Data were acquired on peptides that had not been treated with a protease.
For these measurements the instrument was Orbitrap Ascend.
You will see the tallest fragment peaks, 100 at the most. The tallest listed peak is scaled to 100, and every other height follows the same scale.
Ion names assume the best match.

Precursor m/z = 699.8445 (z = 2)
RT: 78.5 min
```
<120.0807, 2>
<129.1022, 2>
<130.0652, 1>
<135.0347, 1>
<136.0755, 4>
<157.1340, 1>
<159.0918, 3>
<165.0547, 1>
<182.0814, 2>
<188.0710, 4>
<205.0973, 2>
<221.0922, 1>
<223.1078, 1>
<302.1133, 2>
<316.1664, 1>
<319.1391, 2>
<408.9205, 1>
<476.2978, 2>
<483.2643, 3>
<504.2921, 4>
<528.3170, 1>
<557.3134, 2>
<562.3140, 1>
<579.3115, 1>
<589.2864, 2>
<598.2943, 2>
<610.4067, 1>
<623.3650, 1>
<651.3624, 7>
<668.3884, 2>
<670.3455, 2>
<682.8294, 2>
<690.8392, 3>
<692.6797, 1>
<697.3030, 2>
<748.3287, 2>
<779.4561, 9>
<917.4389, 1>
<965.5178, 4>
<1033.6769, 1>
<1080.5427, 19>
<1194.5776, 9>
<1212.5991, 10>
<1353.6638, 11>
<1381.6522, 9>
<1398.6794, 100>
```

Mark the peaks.
| m/z | ion |
|---|---|
| 205.0973 | y1 |
| 319.1391 | y2 |
| 748.3287 | y6 |
| 504.2921 | b4 |
| 651.3624 | b5 |
| 779.4561 | b6 |
| 965.5178 | b8 |
| 483.2643 | b8(2+) |
| 1080.5427 | b9 |
| 1194.5776 | b10 |
| 302.1133 | y2-NH3 |
| 589.2864 | b10-NH3(2+) |
| 476.2978 | a4 |
| 623.3650 | a5 |
| 690.8392 | parent-H2O(2+) |
| 1398.6794 | parent |
| 120.0807 | imm. F |
| 159.0918 | imm. W |

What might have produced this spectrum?
RSFIFKGEDNW - 99%

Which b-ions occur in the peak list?
b4, b5, b6, b8, b9 and b10.